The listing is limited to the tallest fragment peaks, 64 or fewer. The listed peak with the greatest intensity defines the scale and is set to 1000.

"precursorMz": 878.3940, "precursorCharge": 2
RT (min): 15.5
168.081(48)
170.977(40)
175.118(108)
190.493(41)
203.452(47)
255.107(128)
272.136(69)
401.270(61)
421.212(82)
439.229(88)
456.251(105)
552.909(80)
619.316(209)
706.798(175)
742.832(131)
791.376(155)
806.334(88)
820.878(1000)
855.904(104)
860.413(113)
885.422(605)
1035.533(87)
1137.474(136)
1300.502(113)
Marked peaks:
y1	175.118
y4	456.251
y5	619.316
y7	885.422
y12++	742.832
y13++	820.878
b2	272.136
b9	1137.474
y4-NH3	439.229
b2-NH3	255.107
Peptide: DRPHYSDHEYPPSR
How sure: 90%
Modified residues: none
Error: -1.5 ppm
Intensity explained: 68%
Cleavages seen: 6 of 13
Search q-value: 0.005
Residues the ladder does not order: P3-D7, H8-E9, P11-S13

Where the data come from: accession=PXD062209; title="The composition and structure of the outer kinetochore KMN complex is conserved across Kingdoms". Sample species: Arabidopsis thaliana. Conditions of this sample: material: cell suspension culture; extract: GSrhino affinity purification, on-bead digest. Proteins were digested with trypsin. Mass spectrometer used: Q Exactive.